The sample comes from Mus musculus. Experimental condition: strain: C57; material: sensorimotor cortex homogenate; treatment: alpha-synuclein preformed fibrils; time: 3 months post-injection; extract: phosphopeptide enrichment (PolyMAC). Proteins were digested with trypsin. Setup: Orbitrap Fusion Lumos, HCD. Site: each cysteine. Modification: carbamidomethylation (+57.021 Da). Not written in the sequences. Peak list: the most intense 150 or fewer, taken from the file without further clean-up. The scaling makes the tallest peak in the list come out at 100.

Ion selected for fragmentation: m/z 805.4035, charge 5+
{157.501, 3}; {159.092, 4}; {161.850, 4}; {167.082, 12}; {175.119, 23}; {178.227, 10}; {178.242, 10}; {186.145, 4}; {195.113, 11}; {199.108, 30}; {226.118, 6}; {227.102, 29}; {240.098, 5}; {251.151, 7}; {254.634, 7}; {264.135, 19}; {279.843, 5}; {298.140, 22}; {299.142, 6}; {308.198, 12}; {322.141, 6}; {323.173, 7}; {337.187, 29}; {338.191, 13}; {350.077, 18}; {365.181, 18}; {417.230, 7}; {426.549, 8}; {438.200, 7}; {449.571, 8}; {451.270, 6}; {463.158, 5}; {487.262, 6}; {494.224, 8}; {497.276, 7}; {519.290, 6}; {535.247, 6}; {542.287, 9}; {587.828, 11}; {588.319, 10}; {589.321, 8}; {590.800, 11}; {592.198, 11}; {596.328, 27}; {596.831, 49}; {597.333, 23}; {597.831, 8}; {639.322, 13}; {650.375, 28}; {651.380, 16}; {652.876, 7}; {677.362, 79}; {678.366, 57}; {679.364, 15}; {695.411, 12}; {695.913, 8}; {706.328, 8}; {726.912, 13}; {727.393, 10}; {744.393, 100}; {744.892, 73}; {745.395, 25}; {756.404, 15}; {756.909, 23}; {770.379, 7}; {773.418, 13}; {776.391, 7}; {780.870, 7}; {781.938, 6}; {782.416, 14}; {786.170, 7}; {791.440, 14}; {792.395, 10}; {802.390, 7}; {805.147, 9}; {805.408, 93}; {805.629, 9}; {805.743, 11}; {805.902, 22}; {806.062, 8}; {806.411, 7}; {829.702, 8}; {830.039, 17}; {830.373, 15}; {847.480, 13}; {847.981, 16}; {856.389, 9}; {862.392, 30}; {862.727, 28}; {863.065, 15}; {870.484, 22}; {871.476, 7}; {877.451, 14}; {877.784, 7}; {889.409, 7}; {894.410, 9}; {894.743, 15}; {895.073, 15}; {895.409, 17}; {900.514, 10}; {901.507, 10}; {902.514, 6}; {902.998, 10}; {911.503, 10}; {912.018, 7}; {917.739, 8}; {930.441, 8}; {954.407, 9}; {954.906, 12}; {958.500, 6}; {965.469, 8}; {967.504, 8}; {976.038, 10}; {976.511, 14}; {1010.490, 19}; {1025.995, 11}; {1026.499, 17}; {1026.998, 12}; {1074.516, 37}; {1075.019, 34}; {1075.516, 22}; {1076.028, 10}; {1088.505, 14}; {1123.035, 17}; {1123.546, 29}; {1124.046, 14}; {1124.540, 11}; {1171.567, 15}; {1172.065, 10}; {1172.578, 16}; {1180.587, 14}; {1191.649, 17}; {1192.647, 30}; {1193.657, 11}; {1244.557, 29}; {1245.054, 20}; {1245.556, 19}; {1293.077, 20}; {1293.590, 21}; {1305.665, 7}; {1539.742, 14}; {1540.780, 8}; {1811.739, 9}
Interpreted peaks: y_1 at 175.119, y_8 at 870.484, y_13 at 1539.742, y_13^2 at 770.379, y_17^2 at 1025.995, y_18^2 at 1074.516, y_19^2 at 1123.035, y_20^2 at 1171.567, b_8 at 802.390, b_11 at 1180.587, b_11^2 at 590.800, b_12^2 at 639.322, b_12^3 at 426.549, b_14^2 at 744.393, y_7-NH3 at 756.404, b_14-H3PO4^2 at 695.411, p^5 at 805.408, int. PPL at 308.198, int. QPP at 323.173, int. PPPYNH at 706.328, b_14-H3PO4^2+i at 695.913, b_14^2+i at 744.892, b_14^2+2i at 745.395, y_17^2+i at 1026.499, y_17^2+2i at 1026.998, y_18^2+i at 1075.019, y_18^2+2i at 1075.516, y_19^2+i at 1123.546, y_19^2+2i at 1124.046, y_19^2+3i at 1124.540, y_20^2+i at 1172.065
Hits:
  GPGS[Phospho]PVKVIHQPPLPPPPPPYNHPHQFCPPGSMLLR (90%)
Modified residues: phosphorylation on S4; Molecular formula: C183H277N50O47PS2; Share of listed intensity explained: 32%; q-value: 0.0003; Organism: Mus musculus